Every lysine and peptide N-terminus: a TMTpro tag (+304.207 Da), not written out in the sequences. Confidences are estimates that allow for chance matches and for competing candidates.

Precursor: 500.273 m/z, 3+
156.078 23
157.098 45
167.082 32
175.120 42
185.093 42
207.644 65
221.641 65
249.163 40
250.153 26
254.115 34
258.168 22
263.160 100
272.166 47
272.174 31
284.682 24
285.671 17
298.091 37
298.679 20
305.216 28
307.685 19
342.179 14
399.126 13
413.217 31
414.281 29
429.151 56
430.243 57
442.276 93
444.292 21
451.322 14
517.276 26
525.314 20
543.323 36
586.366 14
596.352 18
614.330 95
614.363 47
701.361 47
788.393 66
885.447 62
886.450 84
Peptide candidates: {"HTAPSSPSPGTR": "near certain, 99%"}
Modified residues: only the fixed ones
Monoisotopic mass: 1497.7860 Da
Bond coverage: 9 of 11
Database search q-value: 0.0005
Protein: Transforming growth factor-beta receptor-associated protein 1 (Tgfbrap1, Q3UR70)
Protein's organism: Mus musculus
Observed mass: 1497.797 Da
Peaks accounted for: 157.098 is int PS-CO, 167.082 is int PS-H2O, 175.120 is y1, 185.093 is int PS, 221.641 is b1^2+, 263.160 is b2-H2O^2+, 272.166 is b2^2+, 298.679 is b3-H2O^2+, 305.216 is whole tag, 307.685 is b3^2+, 342.179 is y7-H2O^2+, 413.217 is y4-NH3, 414.281 is a1, 430.243 is y4, 442.276 is b1, 517.276 is y5, 525.314 is b2-H2O, 543.323 is b2, 586.366 is a3, 596.352 is b3-H2O, 614.330 is y6, 614.363 is b3, 701.361 is y7, 788.393 is y8, 885.447 is y9

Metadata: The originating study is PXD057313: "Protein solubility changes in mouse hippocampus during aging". Sample from Mus musculus. The study examines how protein solubility changes in the mouse hippocampus during aging, profiling soluble and insoluble protein fractions. Samples from different ages and fractions were labelled with 18-plex TMT, pooled, and fractionated by basic pH reverse phase chromatography, so each run holds all conditions. Recorded for this sample: run type: fraction series; material: hippocampus; fraction: 27. Proteolytic enzyme: trypsin. Spectra were recorded on Orbitrap Exploris 480 using HCD fragmentation.